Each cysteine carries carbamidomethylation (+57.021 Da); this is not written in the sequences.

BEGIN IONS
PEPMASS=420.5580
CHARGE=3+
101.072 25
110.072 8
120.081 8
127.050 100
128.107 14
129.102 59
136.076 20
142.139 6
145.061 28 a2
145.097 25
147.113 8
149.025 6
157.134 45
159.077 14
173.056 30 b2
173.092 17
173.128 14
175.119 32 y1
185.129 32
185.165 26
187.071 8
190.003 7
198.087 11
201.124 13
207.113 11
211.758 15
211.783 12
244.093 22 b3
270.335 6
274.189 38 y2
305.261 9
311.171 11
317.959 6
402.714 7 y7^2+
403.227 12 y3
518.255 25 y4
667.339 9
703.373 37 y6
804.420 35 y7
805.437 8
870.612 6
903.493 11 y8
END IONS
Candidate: GDALVTGKDEVR
Confidence in the match: very high
Other contenders: n/a
Theoretical neutral mass: 1258.6517 Da
Explained intensity: 33%
Backbone bonds with an ion: 9 of 11
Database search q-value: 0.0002

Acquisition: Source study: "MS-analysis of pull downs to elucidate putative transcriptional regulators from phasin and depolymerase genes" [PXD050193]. The material is from Cupriavidus necator H16. Conditions of this sample: strain: Re2058/pCB113 (derived from H16); material: promoter pull-down eluate from crude protein extract; medium: mineral salts medium with canola oil and urea; treatment: promoter DNA pull-down. For digestion, trypsin was used. MS used: Q Exactive HF. Fragments with a clear isotope pattern were recalculated as singly charged ions.